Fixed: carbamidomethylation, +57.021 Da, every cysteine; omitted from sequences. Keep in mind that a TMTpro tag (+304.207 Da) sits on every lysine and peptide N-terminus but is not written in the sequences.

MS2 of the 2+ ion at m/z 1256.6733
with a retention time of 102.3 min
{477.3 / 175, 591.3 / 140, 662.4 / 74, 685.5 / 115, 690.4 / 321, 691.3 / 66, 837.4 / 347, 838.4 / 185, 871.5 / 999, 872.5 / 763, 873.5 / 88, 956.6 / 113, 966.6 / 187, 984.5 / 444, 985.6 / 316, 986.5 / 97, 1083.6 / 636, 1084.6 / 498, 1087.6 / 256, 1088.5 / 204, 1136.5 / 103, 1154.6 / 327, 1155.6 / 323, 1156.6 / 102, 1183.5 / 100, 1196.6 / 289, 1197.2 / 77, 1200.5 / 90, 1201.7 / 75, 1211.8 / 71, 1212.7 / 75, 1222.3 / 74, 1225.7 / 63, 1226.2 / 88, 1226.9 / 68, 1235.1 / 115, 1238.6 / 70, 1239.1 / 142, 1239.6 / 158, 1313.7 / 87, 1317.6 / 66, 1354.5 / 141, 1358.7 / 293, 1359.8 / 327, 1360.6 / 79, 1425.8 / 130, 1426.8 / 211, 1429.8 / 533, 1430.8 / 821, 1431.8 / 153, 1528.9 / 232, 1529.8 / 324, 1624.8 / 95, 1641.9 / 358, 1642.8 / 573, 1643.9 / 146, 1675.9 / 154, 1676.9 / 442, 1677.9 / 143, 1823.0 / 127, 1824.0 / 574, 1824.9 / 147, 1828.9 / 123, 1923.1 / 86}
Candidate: GDNVFFVATGITDGELLQGVR
Estimated confidence: very high, 99%
Modified residues: only the fixed ones
Calculated mass: 2511.3294 Da
Matched intensity: 51%
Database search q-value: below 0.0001
Protein's organism: Streptomyces formicae
Measured neutral mass: 2511.332 Da
Residues the ladder does not order: G1-D2, T9-I11, T12-D13, G14-E15, L16-R21
Peak annotations:
ion	m/z
b_2	477.3
b_3	591.3
a_4	662.4
y_6	685.5
b_4	690.4
b_4 isotope	691.3
b_5	837.4
b_5 isotope	838.4
y_8	871.5
a_6	956.6
b_6-H2O	966.6
b_6	984.5
b_6 isotope	985.6
b_7	1083.6
b_7 isotope	1084.6
y_10	1087.6
y_10 isotope	1088.5
b_8-H2O	1136.5
b_8	1154.6
b_9-NH3	1238.6
y_13	1358.7
b_11	1425.8
y_14	1429.8
y_15	1528.9
b_13-NH3	1624.8
b_13	1641.9
y_16	1675.9
y_17	1823.0
b_16-H2O	1923.1

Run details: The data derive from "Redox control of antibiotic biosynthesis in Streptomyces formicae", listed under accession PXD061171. The sample was obtained from Streptomyces formicae. Sample details: material: whole-cell biomass; medium: SFM agar; time: 5 days growth. Cleavage enzyme: trypsin. Acquisition: CID on Orbitrap Eclipse. MS2 resolution: low (0.5 m/z tolerance).